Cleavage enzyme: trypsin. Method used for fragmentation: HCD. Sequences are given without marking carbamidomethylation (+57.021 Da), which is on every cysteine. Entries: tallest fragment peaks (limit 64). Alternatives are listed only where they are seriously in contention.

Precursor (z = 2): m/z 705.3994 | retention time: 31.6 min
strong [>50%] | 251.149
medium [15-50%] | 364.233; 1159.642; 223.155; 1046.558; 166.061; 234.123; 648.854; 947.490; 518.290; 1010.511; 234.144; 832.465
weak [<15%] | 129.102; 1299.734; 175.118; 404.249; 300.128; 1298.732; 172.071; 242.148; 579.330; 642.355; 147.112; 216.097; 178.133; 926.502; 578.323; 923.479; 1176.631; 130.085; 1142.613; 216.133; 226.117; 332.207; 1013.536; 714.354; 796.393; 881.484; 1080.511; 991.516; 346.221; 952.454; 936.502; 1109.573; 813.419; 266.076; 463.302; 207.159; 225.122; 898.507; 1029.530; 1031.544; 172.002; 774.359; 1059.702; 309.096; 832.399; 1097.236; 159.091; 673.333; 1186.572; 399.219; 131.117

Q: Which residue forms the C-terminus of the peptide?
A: Lysine (K)

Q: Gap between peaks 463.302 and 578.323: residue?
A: Delta = 115.021; match: aspartate (D) (residue mass 115.027).

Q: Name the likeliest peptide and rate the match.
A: IHLVDKWNGLSK (prob. 0.99)

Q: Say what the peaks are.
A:
| m/z | ion |
|---|---|
| 129.102 | y1-H2O |
| 130.085 | y1-NH3 |
| 147.112 | y1 |
| 159.091 | immonium W |
| 172.071 | internal NG |
| 216.133 | y2-H2O |
| 223.155 | a2 |
| 234.144 | y2 |
| 251.149 | b2 |
| 346.221 | b3-H2O |
| 364.233 | b3 |
| 404.249 | y4 |
| 463.302 | b4 |
| 518.290 | y5 |
| 578.323 | b5 |
| 648.854 | y11 2+ |
| 832.465 | y7 |
| 947.490 | y8 |
| 1029.530 | y9-NH3 |
| 1046.558 | y9 |
| 1142.613 | y10-NH3 |
| 1159.642 | y10 |

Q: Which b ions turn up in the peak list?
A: b2, b3, b4 and b5.

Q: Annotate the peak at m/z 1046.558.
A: The peak at m/z 1046.558 is y9: the last 9 residues (VDKWNGLSK), charge 1+.

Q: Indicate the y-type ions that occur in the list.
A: y1, y2, y4, y5, y7, y8, y9, y10 and y11.

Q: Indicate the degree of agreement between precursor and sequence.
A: Theoretical m/z = 705.3986, thus error = +1.1 ppm.